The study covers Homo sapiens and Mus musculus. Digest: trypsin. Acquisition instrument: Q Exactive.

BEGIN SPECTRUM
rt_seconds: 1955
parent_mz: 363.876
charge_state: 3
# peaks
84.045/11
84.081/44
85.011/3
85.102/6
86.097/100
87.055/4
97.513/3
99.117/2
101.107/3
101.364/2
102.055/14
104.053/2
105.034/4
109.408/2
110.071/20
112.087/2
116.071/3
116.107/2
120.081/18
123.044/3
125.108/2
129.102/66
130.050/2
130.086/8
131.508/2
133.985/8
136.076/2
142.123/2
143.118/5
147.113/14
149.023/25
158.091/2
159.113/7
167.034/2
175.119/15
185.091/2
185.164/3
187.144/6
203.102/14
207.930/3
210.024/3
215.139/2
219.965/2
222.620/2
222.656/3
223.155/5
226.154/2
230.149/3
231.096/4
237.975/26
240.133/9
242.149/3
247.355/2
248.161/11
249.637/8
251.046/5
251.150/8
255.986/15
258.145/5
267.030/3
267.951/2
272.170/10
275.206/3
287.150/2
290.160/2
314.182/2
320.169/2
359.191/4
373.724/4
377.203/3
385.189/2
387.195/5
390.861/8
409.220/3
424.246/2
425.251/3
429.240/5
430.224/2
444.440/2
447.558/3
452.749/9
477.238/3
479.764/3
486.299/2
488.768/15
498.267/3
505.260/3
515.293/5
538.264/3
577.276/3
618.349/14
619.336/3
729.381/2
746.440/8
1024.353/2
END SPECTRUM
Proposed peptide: LTEKLQETK - almost certain
Modifications: none | Calculated mass: 1088.6077 Da | Backbone bonds with an ion: 8 of 8 | Measured neutral mass: 1088.606 Da
Matched peaks:
84.045 → Imm-E-H2O
84.081 → Imm-K-NH3
86.097 → Imm-L/I
101.107 → Imm-K
102.055 → Imm-E
116.071 → y2-NH3 2+
129.102 → y1-H2O
130.086 → y1-NH3
147.113 → y1
187.144 → a2
215.139 → b2
230.149 → y2-H2O
248.161 → y2
359.191 → y3-H2O
373.724 → y6 2+
377.203 → y3
429.240 → y7-H2O 2+
479.764 → y8-H2O 2+
488.768 → y8 2+
505.260 → y4
618.349 → y5
746.440 → y6